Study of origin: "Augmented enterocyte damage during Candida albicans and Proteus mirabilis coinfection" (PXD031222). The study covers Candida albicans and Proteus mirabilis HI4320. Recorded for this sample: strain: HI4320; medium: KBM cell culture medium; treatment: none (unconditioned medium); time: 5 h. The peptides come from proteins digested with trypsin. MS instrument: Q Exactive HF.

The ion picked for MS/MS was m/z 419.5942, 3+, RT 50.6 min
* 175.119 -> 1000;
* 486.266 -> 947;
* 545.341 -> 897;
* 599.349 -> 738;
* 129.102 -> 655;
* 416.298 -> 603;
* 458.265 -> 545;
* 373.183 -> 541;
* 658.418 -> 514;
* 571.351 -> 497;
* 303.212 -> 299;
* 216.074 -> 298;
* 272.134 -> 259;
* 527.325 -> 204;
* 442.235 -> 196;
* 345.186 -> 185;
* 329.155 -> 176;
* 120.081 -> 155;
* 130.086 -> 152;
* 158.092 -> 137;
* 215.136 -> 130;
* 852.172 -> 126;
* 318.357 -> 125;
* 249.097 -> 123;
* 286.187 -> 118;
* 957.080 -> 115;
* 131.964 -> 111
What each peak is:
129.102 → b2++
158.092 → y1-NH3
175.119 → y1
Match: KKAGLSLAEIAR (60%)